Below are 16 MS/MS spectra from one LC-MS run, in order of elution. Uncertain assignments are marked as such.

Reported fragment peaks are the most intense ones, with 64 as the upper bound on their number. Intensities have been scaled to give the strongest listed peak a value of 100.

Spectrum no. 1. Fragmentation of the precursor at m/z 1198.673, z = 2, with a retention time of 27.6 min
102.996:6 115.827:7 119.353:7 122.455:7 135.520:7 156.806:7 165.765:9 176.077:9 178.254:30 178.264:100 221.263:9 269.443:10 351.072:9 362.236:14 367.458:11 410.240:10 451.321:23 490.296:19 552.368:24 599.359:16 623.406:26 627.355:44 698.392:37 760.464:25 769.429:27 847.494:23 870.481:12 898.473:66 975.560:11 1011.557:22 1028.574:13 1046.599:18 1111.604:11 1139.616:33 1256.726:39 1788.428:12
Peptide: (+304.21)-GQHAAEIQPLAQSHATK(+304.21) with an M+1 precursor (confidence 0.99)
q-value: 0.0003
Measured neutral mass: 2395.331 Da (M+1 peak)
Residues the ladder does not order: P9-L10
Interpreted peaks: 898.473 (b6), 627.355 (b3), 1256.726 (y9), 698.392 (b4), 1139.616 (b8), 769.429 (b5), 623.406 (y3), 760.464 (y4), 552.368 (y2), 847.494 (y5), 451.321 (y1), 1011.557 (b7), 490.296 (b2), 1046.599 (y7), 599.359 (a3), 362.236 (b1), 1028.574 (y7-H2O), 870.481 (a6), 975.560 (y6), 410.240 (internal QPLA)

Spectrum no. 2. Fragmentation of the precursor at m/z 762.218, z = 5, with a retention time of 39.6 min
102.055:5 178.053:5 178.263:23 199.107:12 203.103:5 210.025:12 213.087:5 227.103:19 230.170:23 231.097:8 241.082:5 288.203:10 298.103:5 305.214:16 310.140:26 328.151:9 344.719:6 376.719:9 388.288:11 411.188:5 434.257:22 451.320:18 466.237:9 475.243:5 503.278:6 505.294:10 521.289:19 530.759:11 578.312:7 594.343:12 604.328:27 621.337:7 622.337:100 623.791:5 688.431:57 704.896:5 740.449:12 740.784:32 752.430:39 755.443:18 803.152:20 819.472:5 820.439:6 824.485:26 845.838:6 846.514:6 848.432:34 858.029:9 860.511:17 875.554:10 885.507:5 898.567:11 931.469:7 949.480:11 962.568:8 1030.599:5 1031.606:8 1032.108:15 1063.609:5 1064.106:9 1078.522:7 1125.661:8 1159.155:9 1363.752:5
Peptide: (+304.21)-ESTPETEEGAPTTSEEK(+304.21)K(+304.21)PIP(+15.99)GMK(+304.21) with an M+1 precursor (confidence 0.55) / (+304.21)-ESTPETEEGAPTTSEEK(+304.21)K(+304.21)PIPGM(+15.99)K(+304.21) with an M+1 precursor (confidence 0.30)
Too few site-determining ions to place the modification firmly.
Measured neutral mass: 3806.054 Da (M+1 peak)
Interpreted peaks (first sequence): 622.337 (b3), 752.430 (y4), 848.432 (b5), 604.328 (b3-H2O), 824.485 (y14^3+), 310.140 (internal TPE-H2O), 434.257 (b1), 521.289 (b2), 451.320 (y1), 305.214 (intact tag), 594.343 (a3), 949.480 (b6), 376.719 (y4^2+), 328.151 (internal TPE), 962.568 (y6), 1078.522 (b7), 931.469 (b6-H2O), 820.439 (a5), 503.278 (b2-H2O), 102.055 (Imm-E)

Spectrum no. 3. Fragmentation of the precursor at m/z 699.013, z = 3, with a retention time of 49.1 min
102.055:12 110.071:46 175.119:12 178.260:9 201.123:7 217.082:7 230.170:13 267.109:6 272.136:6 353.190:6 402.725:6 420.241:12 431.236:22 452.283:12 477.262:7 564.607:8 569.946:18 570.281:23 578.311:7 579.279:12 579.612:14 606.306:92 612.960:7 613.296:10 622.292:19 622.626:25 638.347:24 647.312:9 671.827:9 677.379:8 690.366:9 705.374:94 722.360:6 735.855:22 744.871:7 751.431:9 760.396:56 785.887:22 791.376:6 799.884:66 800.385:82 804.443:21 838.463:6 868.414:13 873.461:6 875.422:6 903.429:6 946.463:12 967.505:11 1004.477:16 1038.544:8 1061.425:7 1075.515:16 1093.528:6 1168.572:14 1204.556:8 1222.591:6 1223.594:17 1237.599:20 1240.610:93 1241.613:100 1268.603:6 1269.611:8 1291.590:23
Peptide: (+304.21)-DGEVVSEATQQQHEVL with a sodium ion in place of a proton (+21.982 Da); the site is not settled (confidence 0.90)
Measured neutral mass: 2094.017 Da
Interpreted peaks: 705.374 (b4), 606.306 (b3), 110.071 (Imm-H), 1291.590 (y11), 804.443 (b5), 1075.515 (y9), 1004.477 (y8), 102.055 (Imm-E), 420.241 (b1), 647.312 (y5), 1204.556 (y10), 677.379 (a4), 477.262 (b2), 578.311 (a3), 903.429 (y7), 873.461 (b6-H2O)

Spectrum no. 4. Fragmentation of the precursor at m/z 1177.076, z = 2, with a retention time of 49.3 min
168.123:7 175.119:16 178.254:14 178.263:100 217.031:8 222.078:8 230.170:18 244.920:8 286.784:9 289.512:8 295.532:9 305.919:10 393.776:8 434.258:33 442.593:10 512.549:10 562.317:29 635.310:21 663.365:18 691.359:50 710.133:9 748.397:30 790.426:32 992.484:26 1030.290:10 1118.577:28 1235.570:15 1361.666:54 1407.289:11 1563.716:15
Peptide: (+304.21)-EQEVSDNELQELSTQGSR (confidence 0.99)
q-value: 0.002
Measured neutral mass: 2352.137 Da
Peptide ends: one end was not made by the enzyme
Residues the ladder does not order: S5-D6, N7-E8, L9-E11, S13-S17
Interpreted peaks: 1361.666 (y12), 691.359 (b3), 434.258 (b1), 790.426 (b4), 748.397 (y7), 562.317 (b2), 1118.577 (y10), 992.484 (b6), 635.310 (y6), 663.365 (a3), 175.119 (y1), 1563.716 (y14), 1235.570 (b8)

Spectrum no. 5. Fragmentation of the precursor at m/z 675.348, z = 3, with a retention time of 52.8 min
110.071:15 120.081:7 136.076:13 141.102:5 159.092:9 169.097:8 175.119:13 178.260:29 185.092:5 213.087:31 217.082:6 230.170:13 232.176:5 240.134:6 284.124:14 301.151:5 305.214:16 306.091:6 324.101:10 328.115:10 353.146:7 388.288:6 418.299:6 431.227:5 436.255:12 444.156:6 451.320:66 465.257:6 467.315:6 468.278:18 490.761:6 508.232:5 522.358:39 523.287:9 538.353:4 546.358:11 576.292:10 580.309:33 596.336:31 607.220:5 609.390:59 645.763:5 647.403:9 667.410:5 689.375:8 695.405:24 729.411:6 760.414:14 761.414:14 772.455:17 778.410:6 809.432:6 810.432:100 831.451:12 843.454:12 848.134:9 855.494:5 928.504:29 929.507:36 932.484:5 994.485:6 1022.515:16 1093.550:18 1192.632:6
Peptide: (+304.21)-MSGPTTDTPAAIQIC(+57.02)R with an M+1 precursor (confidence 0.99)
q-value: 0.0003
Measured neutral mass: 2023.022 Da (M+1 peak)
Residues the ladder does not order: P4-T5, T6-D7, Q13-C15
Interpreted peaks: 929.507 (y8 iso1), 580.309 (b3), 928.504 (y8), 305.214 (intact tag), 761.414 (y6 iso1), 760.414 (y6), 175.119 (y1), 831.451 (y7), 436.255 (b1), 576.292 (y4), 523.287 (b2), 689.375 (y5), 994.485 (b7), 778.410 (b5)

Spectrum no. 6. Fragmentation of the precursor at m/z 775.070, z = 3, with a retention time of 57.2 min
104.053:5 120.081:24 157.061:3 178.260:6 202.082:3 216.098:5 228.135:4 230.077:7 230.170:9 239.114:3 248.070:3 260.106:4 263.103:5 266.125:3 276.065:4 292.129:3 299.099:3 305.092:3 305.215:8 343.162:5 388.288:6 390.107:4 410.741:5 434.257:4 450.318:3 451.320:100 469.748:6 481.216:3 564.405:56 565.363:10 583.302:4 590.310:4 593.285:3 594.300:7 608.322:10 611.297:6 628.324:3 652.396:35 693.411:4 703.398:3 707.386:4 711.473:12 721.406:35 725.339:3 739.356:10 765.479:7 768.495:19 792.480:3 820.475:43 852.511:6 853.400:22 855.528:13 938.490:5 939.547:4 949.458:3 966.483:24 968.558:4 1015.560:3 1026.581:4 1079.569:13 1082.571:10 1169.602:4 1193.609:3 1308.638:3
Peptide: GAMITHQNIINDC(+57.02)SGFIK(+304.21) (confidence 0.99)
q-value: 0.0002
Measured neutral mass: 2322.188 Da
Residues the ladder does not order: G1-M3, I4-H6
Interpreted peaks: 451.320 (y1), 564.405 (y2), 966.483 (b9), 120.081 (Imm-F), 853.400 (b8), 768.495 (y4), 1079.569 (b10), 855.528 (y5), 711.473 (y3), 739.356 (b7), 305.215 (intact tag), 230.077 (internal ND), 611.297 (b6), 104.053 (Imm-M), 938.490 (a9), 343.162 (internal IND), 260.106 (b3), 228.135 (internal NI), 276.065 (internal DC(+57.02)), 390.107 (internal NDC(+57.02)), 583.302 (a6), 481.216 (internal THQN), 1193.609 (b11), 1308.638 (b12), 202.082 (internal ND-CO), 239.114 (internal TH), 305.092 (internal C(+57.02)SG), 949.458 (b9-NH3), 248.070 (internal C(+57.02)S), 593.285 (b6-H2O), 292.129 (internal SGF), 1015.560 (y6), 266.125 (internal HQ)

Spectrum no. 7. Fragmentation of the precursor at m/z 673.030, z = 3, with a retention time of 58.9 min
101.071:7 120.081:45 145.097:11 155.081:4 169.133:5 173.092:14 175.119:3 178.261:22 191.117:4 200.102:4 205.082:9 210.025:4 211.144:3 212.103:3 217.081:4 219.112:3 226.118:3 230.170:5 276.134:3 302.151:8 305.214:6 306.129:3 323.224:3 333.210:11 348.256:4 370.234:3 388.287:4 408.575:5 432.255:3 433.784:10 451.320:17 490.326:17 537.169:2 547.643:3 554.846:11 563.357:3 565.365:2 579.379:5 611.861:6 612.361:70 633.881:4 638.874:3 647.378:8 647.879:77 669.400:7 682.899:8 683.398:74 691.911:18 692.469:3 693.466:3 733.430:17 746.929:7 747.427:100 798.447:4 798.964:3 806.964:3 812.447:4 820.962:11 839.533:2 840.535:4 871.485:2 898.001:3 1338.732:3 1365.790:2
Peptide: (+304.21)-K(+304.21)EIEDAAQFATAD (confidence 0.99)
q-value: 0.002
Measured neutral mass: 2016.068 Da
Peptide ends: one end was not made by the enzyme
Residues the ladder does not order: K1-E2, A12-D13
Interpreted peaks: 747.427 (b8^2+), 647.879 (b6^2+), 683.398 (b7^2+), 612.361 (b5^2+), 120.081 (Imm-F), 490.326 (b3^2+), 173.092 (internal AT), 554.846 (b4^2+), 145.097 (internal AT-CO), 820.962 (b9^2+), 433.784 (b2^2+), 205.082 (y2), 101.071 (Imm-Q), 305.214 (intact tag), 812.447 (b9-NH3^2+), 155.081 (internal AT-H2O), 191.117 (internal FA-CO), 200.102 (internal AQ), 219.112 (internal FA), 898.001 (b11-H2O^2+), 306.129 (y3), 276.134 (internal QF), 638.874 (b6-H2O^2+), 1365.790 (b7)

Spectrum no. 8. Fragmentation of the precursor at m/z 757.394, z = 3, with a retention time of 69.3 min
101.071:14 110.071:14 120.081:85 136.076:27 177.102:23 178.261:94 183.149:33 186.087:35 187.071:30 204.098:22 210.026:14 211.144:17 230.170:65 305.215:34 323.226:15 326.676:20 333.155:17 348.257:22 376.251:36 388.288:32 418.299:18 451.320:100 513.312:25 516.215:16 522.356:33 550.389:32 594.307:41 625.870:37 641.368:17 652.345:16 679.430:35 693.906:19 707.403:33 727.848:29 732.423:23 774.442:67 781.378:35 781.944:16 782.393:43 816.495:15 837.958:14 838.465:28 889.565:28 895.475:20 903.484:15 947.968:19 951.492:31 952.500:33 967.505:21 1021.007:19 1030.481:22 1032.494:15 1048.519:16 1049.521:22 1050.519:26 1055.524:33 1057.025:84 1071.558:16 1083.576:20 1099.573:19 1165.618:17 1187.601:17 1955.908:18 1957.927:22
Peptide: (+304.21)-AHQVVEDGYEFFAK(+304.21) and a sodium ion in place of a proton (+21.982 Da), position not fixed by the fragments (confidence 0.90)
Measured neutral mass: 2269.160 Da
Interpreted peaks: 451.320 (y1), 120.081 (Imm-F), 594.307 (y7^2+), 376.251 (b1), 305.215 (intact tag), 522.356 (y2), 727.848 (b10^2+), 136.076 (Imm-Y), 513.312 (b2), 348.257 (a1), 1083.576 (b7), 947.968 (y13^2+), 1187.601 (y7), 641.368 (b3), 816.495 (y4), 101.071 (Imm-Q), 110.071 (Imm-H)

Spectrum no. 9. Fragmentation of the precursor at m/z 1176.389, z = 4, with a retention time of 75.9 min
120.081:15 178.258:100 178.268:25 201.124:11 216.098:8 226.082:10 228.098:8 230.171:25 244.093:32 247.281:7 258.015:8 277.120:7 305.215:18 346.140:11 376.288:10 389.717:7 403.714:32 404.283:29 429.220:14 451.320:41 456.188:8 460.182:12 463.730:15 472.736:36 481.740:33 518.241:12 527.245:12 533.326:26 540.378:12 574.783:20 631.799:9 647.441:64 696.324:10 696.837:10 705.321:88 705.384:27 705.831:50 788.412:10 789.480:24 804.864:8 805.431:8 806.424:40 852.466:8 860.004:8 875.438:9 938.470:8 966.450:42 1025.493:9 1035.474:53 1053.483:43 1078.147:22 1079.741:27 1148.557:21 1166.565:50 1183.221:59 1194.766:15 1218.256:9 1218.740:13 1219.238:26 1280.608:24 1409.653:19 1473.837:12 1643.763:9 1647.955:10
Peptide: (+304.21)-VEGDTC(+57.02)SLNEFSITGSTYAPIGEVQK(+304.21)DDK(+304.21)PVK(+304.21) with an M+1 precursor (confidence 0.99)
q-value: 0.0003
Measured neutral mass: 4701.527 Da (M+1 peak)
Residues the ladder does not order: G3-D4, F11-S12, I13-Y18, P20-I21, G22-D27, P30-V31
Interpreted peaks: 647.441 (y3), 1183.221 (y13^2+), 1035.474 (b7-H2O), 1166.565 (b8), 1053.483 (b7), 966.450 (b6), 451.320 (y1), 806.424 (b5), 244.093 (internal NE), 404.283 (b1), 705.384 (b4), 1079.741 (y4), 1219.238 (y14^2+ iso1), 533.326 (b2), 1280.608 (b9), 789.480 (internal EVQK(+304.21)), 1078.147 (y11^2+), 1148.557 (b8-H2O), 1409.653 (b10), 305.215 (intact tag), 1194.766 (y5), 120.081 (Imm-F), 1218.740 (y14^2+), 540.378 (y4^2+), 201.124 (internal SL), 788.412 (b5-H2O), 226.082 (internal NE-H2O), 376.288 (a1), 1025.493 (a7), 1643.763 (b12), 216.098 (internal NE-CO), 277.120 (internal EF)

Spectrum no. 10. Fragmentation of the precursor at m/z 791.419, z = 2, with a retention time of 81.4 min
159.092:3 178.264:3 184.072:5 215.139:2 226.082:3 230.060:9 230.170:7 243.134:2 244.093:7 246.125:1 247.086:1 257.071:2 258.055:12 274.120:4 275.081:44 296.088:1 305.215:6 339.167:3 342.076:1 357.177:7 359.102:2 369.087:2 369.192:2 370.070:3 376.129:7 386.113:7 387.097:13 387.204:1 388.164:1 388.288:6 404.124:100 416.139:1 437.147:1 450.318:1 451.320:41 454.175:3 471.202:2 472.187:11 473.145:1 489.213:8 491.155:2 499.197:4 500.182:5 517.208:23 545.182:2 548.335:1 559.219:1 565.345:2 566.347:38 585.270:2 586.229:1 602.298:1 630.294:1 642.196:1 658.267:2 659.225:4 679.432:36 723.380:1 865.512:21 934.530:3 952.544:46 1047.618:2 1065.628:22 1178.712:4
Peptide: C(+57.02)NEIISWLDK(+304.21) (confidence 0.99)
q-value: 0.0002
Measured neutral mass: 1580.823 Da
Residues the ladder does not order: C1-N2
Interpreted peaks: 404.124 (b3), 952.544 (y5), 275.081 (b2), 451.320 (y1), 566.347 (y2), 679.432 (y3), 517.208 (b4), 1065.628 (y6), 865.512 (y4), 387.097 (b3-NH3), 258.055 (b2-NH3), 489.213 (a4), 376.129 (a3), 244.093 (internal NE), 357.177 (internal NEI), 386.113 (b3-H2O), 305.215 (intact tag), 500.182 (b4-NH3), 1178.712 (y7), 499.197 (b4-H2O), 274.120 (internal SW), 934.530 (y5-H2O), 159.092 (Imm-W), 339.167 (internal NEI-H2O), 226.082 (internal NE-H2O), 257.071 (b2-H2O), 243.134 (internal EI), 1047.618 (y6-H2O), 215.139 (internal EI-CO), 369.192 (internal ISW-H2O), 630.294 (b5), 602.298 (a5), 247.086 (a2), 246.125 (internal SW-CO), 548.335 (y2-H2O), 387.204 (internal ISW)

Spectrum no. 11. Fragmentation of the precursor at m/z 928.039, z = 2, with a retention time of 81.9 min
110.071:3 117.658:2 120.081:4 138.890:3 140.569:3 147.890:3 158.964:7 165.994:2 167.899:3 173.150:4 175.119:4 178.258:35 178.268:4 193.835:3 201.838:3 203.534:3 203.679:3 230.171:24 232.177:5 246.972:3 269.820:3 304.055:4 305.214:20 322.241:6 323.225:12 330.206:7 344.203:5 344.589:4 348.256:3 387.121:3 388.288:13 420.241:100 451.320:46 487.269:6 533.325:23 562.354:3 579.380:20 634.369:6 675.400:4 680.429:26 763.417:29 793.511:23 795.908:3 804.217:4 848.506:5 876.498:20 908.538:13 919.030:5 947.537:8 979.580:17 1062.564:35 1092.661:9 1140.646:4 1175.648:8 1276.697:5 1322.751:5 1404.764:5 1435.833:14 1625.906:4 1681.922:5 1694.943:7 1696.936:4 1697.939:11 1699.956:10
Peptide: (+304.21)-N(+0.98)ITEIADLTQK(+304.21) (confidence 0.99)
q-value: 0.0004
Measured neutral mass: 1854.063 Da
Residues the ladder does not order: none
Interpreted peaks: 420.241 (b1), 451.320 (y1), 1062.564 (b7), 763.417 (b4), 680.429 (y3), 533.325 (b2), 793.511 (y4), 876.498 (b5), 305.214 (intact tag), 579.380 (y2), 979.580 (y6), 1435.833 (y10), 908.538 (y5), 1092.661 (y7), 1175.648 (b8), 947.537 (b6), 634.369 (b3), 1276.697 (b9), 1322.751 (y9), 919.030 (precursor-H2O^2+), 848.506 (a5), 1404.764 (b10), 562.354 (y2-NH3)

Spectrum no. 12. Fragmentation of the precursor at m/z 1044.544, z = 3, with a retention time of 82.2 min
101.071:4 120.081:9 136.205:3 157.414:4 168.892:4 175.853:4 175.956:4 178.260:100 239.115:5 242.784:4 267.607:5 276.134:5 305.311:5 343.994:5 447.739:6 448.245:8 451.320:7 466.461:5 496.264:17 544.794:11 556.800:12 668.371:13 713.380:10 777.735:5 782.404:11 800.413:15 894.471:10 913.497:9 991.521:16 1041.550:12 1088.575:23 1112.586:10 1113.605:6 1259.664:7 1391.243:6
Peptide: (+304.21)-SYSASIQAFQQIAVDEPPPEGC(+57.02)K(+304.21) with an M+1 precursor (confidence 0.98)
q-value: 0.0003
Measured neutral mass: 3130.610 Da (M+1 peak)
Residues the ladder does not order: S1-A4, Q10-E16, P19-E20, G21-C22
Interpreted peaks: 1088.575 (y7), 496.264 (y6^2+), 991.521 (y6), 800.413 (b5), 668.371 (y3), 1041.550 (b7), 782.404 (b5-H2O), 544.794 (y7^2+), 1112.586 (b8), 894.471 (y5), 713.380 (b4), 913.497 (b6), 120.081 (Imm-F), 451.320 (y1), 1259.664 (b9), 447.739 (y5^2+), 276.134 (internal FQ), 101.071 (Imm-Q)

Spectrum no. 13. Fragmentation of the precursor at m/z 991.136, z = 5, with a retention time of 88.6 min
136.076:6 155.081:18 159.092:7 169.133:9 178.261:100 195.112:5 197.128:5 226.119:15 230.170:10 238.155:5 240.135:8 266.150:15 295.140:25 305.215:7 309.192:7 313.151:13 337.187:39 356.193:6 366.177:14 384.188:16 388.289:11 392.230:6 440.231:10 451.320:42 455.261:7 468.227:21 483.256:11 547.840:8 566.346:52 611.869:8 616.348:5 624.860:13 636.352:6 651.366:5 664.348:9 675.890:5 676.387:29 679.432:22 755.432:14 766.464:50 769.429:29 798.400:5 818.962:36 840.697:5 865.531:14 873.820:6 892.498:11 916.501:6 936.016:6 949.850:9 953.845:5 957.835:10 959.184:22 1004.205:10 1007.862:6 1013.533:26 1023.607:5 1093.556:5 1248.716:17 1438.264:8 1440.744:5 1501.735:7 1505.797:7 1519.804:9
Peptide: (+304.21)-EK(+304.21)EVQEWVFSEGEK(+304.21)QEYPPAAMPVPGASAVSLDK(+304.21) with an M+2 precursor (confidence 0.99)
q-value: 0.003
Measured neutral mass: 4950.644 Da (M+2 peak)
Residues the ladder does not order: E1-V4, E11-E13, K14-E16, P18-V24, P25-A27, S28-A29
Interpreted peaks: 566.346 (y2), 766.464 (y4), 451.320 (y1), 337.187 (internal PPAA), 818.962 (b8^2+), 676.387 (b6^2+), 769.429 (b7^2+), 1013.533 (b17^3+), 959.184 (b16^3+), 679.432 (y3), 468.227 (internal PPAAM), 155.081 (internal PG), 1248.716 (y10), 384.188 (internal PGASA), 266.150 (internal PPA), 226.119 (internal PGA), 865.531 (y5), 624.860 (y10^2+), 313.151 (internal PGAS), 892.498 (b9^2+), 483.256 (internal PGASAV), 169.133 (internal PV-CO), 1519.804 (b17^2+), 611.869 (b5^2+), 547.840 (b4^2+), 240.135 (internal PAA), 1438.264 (b16^2+), 159.092 (Imm-W), 305.215 (intact tag), 136.076 (Imm-Y), 936.016 (b10^2+), 1023.607 (y7), 1093.556 (b13^2+), 195.112 (internal PP), 197.128 (internal PV), 616.348 (y10-NH3^2+)

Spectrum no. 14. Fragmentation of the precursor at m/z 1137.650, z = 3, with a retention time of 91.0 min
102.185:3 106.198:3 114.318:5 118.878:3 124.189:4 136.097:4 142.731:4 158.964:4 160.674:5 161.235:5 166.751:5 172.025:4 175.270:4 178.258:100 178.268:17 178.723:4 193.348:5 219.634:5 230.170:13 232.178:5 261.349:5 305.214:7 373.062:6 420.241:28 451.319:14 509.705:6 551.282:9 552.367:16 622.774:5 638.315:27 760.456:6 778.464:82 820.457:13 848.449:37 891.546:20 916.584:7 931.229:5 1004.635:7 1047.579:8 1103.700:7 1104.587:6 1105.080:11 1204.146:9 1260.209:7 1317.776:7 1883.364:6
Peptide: (+304.21)-DMSPLPESEVTLGK(+304.21)DVVILPETK(+304.21) with an M+1 precursor (confidence 0.99)
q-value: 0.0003
Measured neutral mass: 3409.928 Da (M+1 peak)
Residues the ladder does not order: P4-L5, P6-D15, P20-E21
Interpreted peaks: 778.464 (y4), 848.449 (b5), 420.241 (b1), 638.315 (b3), 891.546 (y5), 552.367 (y2), 451.319 (y1), 820.457 (a5), 1105.080 (b15^2+ iso1), 551.282 (b2), 1004.635 (y6), 305.214 (intact tag), 1103.700 (y7), 1260.209 (b18^2+), 1104.587 (b15^2+), 760.456 (y4-H2O)

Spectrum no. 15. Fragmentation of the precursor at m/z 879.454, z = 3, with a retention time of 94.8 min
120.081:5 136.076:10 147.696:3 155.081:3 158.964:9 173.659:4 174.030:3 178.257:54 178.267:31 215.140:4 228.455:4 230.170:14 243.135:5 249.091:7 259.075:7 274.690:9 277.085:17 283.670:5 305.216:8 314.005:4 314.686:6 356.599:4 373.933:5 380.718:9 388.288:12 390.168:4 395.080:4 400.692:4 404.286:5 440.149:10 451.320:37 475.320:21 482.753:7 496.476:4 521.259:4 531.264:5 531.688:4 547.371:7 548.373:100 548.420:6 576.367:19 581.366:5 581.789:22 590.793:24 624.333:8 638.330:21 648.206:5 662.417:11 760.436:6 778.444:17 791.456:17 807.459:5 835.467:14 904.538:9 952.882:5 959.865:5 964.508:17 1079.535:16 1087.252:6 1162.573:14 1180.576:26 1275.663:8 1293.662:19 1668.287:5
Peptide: (+304.21)-GITW(+15.99)GEDTLM(+15.99)EYLENPK(+304.21) (confidence 0.90)
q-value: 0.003
Measured neutral mass: 2635.340 Da
Residues the ladder does not order: G1-I2, M10-Y12
Interpreted peaks: 548.373 (y2), 451.320 (y1), 1180.576 (b8), 475.320 (b2), 576.367 (b3), 1293.662 (b9), 964.508 (b6), 791.456 (y4), 277.085 (internal M(+15.99)E), 778.444 (b4), 1079.535 (b7), 835.467 (b5), 1162.573 (b8-H2O), 662.417 (y3), 136.076 (Imm-Y), 440.149 (internal M(+15.99)EY), 274.690 (y2^2+), 904.538 (y5), 305.216 (intact tag), 1275.663 (b9-H2O), 259.075 (internal M(+15.99)E-H2O), 249.091 (internal M(+15.99)E-CO), 760.436 (b4-H2O), 243.135 (internal LE), 215.140 (internal IT), 390.168 (internal LM(+15.99)E)

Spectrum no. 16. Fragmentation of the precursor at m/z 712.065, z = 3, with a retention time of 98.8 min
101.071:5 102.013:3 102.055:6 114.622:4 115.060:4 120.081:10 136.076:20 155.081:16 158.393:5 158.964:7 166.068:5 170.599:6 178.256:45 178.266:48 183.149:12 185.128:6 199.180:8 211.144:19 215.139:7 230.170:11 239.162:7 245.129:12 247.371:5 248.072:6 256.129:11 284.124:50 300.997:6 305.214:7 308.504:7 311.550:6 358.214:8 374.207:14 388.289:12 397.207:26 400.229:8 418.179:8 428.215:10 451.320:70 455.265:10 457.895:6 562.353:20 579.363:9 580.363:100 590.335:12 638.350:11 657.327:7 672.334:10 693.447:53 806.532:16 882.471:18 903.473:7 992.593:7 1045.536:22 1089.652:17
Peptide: LAQDPFPLYPGELLEK(+304.21) (confidence 0.99)
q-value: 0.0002
Measured neutral mass: 2133.173 Da
Residues the ladder does not order: L1-A2, Q3-D4, P5-F6, P7-L8, G11-E12
Interpreted peaks: 580.363 (y2), 451.320 (y1), 693.447 (y3), 284.124 (internal PGE), 397.207 (internal PGEL), 1045.536 (b9), 136.076 (Imm-Y), 562.353 (y2-H2O), 211.144 (internal PL), 882.471 (b8), 1089.652 (y7), 806.532 (y4), 155.081 (internal PG), 374.207 (internal PLY), 183.149 (internal PL-CO), 245.129 (internal PF), 455.265 (internal PFPL), 672.334 (b6), 428.215 (b4), 120.081 (Imm-F), 358.214 (internal FPL), 305.214 (intact tag), 992.593 (y6), 657.327 (internal PLYPGE), 185.128 (b2), 102.055 (Imm-E), 101.071 (Imm-Q)

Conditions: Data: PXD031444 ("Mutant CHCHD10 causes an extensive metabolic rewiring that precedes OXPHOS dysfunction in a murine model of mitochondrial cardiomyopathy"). Species: Mus musculus. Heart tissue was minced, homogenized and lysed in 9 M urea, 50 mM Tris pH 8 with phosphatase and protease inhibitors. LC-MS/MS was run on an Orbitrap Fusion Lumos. Experimental condition: material: heart. Protein digestion was performed with trypsin. The instrument was Orbitrap Fusion Lumos, and the fragmentation method was HCD.